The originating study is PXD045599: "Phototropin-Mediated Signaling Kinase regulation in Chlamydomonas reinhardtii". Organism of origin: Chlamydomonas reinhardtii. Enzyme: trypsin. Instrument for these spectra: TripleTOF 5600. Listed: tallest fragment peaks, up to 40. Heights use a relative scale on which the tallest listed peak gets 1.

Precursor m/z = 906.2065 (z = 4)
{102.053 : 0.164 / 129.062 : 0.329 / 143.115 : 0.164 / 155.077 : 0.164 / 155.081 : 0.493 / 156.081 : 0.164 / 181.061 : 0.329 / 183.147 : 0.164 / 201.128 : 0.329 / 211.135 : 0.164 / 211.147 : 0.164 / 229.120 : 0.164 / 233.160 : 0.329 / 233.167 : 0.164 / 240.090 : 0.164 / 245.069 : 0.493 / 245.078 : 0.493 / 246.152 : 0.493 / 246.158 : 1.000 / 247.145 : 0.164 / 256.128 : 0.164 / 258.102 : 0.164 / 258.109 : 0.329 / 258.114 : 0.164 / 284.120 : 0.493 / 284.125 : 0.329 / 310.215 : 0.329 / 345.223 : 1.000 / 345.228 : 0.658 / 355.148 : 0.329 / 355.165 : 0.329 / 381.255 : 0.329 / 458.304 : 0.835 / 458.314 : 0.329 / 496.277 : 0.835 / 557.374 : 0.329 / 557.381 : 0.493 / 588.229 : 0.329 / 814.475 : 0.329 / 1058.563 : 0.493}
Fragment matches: [(233.17, "a2"), (246.16, "y2"), (258.11, "internal-GEA"), (284.13, "internal-ADP"), (345.22, "y3"), (458.30, "y4"), (496.28, "internal-PLVAD"), (557.37, "y5"), (814.48, "y7"), (1058.56, "y9")]
Peptide: FIAPLVADPDVPGEAGGAADLDDEDLDEEQVLVAR, probability 0.60
Measured neutral mass: 3620.797 Da